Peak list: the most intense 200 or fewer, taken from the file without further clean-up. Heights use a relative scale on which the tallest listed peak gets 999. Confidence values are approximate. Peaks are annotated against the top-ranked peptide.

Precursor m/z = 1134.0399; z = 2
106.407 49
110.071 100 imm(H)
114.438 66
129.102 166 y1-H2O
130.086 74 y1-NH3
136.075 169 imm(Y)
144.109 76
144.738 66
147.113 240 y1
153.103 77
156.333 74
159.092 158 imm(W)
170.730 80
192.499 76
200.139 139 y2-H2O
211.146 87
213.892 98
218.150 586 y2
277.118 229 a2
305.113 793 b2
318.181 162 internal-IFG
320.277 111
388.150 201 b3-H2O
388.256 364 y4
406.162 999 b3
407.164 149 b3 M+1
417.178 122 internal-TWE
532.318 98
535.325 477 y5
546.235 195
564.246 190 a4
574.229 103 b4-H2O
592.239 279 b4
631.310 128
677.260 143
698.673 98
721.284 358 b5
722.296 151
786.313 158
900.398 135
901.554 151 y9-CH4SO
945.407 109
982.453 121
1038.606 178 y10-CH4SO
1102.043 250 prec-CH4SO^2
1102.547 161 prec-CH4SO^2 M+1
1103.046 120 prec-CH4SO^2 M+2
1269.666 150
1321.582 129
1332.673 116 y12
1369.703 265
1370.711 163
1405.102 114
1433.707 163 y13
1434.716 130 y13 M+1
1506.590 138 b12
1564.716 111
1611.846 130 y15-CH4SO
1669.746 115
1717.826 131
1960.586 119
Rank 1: [+26.0157]-YDTWELTDDHGM[+15.9949]LIFGIAK, probable
Mass error: +1.6 ppm
Explained intensity: 68%
Bonds covered: 11 of 18
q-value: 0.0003
Order not shown by the fragments: Y1-D2, D8-M12, G16-I17

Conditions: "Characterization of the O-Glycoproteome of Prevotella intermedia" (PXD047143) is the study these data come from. This sample is of Prevotella intermedia ATCC 25611 = DSM 20706 origin. Sample details: strain: ATCC 25611. Protein cleavage by trypsin. The spectra were recorded on Orbitrap Fusion Lumos.